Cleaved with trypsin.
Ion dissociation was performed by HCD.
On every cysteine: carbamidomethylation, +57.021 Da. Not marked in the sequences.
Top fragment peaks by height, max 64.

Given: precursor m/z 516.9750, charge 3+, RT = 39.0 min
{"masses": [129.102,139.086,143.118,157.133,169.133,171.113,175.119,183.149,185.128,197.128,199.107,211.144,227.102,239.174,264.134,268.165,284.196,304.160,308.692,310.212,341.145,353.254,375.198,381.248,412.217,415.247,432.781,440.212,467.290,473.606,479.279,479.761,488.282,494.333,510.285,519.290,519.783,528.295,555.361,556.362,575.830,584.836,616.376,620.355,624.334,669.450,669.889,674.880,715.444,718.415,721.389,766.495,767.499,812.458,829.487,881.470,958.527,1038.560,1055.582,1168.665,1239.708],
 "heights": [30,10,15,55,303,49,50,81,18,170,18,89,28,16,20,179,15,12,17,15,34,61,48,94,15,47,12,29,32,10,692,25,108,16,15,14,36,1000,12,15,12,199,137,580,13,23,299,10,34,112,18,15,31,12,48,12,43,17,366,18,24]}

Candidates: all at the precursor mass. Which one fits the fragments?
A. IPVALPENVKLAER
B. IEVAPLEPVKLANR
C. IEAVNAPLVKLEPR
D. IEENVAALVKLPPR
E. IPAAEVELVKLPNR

Candidate A. Totals of matched b and y ions: 22 for A, 3 for B, 2 for C, 2 for D and 4 for E.

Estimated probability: 0.99
Peak annotations: 143.118 = internal VA-CO | 157.133 = internal AL-CO | 169.133 = internal PV-CO | 171.113 = internal VA | 175.119 = y1 | 183.149 = a2 | 185.128 = internal AL | 197.128 = internal PV | 199.107 = internal PE-CO | 211.144 = b2 | 227.102 = internal PE | 268.165 = internal PVA | 284.196 = internal VAL | 304.160 = y2 | 308.692 = y5 2+ | 310.212 = b3 | 341.145 = internal PEN | 353.254 = a4 | 375.198 = y3 | 381.248 = b4 | 415.247 = y7 2+ | 440.212 = internal PENV | 479.279 = y13 3+ | 488.282 = y4 | 494.333 = b5 | 519.290 = y9-H2O 2+ | 519.783 = y9-NH3 2+ | 528.295 = y9 2+ | 575.830 = y10-H2O 2+ | 584.836 = y10 2+ | 616.376 = y5 | 620.355 = y11 2+ | 669.889 = y12 2+ | 715.444 = y6 | 718.415 = y13 2+ | 812.458 = y7-NH3 | 829.487 = y7 | 958.527 = y8 | 1038.560 = y9-NH3 | 1055.582 = y9 | 1168.665 = y10 | 1239.708 = y11